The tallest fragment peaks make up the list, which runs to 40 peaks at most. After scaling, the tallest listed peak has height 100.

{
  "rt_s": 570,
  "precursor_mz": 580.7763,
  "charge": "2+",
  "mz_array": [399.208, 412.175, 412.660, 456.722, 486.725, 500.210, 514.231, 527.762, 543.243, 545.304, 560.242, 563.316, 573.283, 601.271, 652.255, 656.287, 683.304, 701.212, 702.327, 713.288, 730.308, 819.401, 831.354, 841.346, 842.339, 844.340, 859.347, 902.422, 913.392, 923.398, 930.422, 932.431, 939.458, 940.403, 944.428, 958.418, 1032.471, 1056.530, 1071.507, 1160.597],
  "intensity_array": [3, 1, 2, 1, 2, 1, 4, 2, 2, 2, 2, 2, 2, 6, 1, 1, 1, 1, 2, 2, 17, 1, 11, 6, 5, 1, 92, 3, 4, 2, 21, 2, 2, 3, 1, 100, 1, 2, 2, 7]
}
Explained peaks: 399.208: b4 | 514.231: b5 | 601.271: b6 | 713.288: b7-NH3 | 730.308: b7 | 831.354: a8 | 841.346: b8-H2O | 842.339: b8-NH3 | 859.347: b8 | 930.422: a9 | 940.403: b9-H2O | 958.418: b9 | 1071.507: b10
Peptide: GRGQDSEEVIA 0.99
Modified residues: none
Chemical formula: C46H77N15O20
Mass error: -7.6 ppm
Cleavages seen: 7 of 10
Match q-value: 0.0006
Precursor neutral mass: 1159.538 Da
Order taken from the database: G1-Q4

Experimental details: Peptides were generated by digestion with trypsin. The data come from timsTOF Pro.